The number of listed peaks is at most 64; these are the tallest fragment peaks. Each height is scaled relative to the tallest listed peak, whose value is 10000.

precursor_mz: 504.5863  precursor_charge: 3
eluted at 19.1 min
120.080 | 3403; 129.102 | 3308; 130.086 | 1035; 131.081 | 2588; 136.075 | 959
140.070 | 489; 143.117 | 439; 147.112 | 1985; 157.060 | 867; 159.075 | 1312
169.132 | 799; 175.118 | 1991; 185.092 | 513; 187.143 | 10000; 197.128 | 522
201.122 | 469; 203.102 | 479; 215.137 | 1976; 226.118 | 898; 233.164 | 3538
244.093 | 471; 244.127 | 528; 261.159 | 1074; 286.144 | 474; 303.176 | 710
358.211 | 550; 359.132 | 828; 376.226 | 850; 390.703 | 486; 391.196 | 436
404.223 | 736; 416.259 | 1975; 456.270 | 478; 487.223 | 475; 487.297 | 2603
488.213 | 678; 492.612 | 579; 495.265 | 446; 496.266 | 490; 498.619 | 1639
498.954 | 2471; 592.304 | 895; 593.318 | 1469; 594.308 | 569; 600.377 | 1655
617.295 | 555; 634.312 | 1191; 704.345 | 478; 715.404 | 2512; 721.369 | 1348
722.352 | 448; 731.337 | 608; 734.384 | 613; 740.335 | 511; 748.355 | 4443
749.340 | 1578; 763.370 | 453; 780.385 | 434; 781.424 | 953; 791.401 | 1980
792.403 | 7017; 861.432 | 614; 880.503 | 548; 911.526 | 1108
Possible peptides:
  SASADAEVQQLQHK [0.90]
PTMs: none; Calculated monoisotopic mass: 1510.7376 Da; Explained intensity: 14%; Backbone bonds with an ion: 4 of 13; Source protein: Chromodomain and Helicase Domain protein (chd-7, O61845); Position in protein: 329-342; Protein's organism: Caenorhabditis elegans; Measured neutral mass: 1510.737 Da
Fragment matches: 129.102 = y1-H2O; 130.086 = y1-NH3; 131.081 = a2; 147.112 = y1; 159.075 = b2; 496.266 = y8-H2O(2+); 704.345 = y13-NH3(2+); 781.424 = y6; 880.503 = y7

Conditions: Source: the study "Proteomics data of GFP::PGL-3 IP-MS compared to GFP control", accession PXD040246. Sample organism: Caenorhabditis elegans. Conditions of this sample: material: embryos; treatment: heat stress (26 °C); extract: GFP-Trap immunoprecipitation. Proteins were digested with trypsin. Tandem mass spectra were obtained on Orbitrap Exploris 480 by means of HCD fragmentation.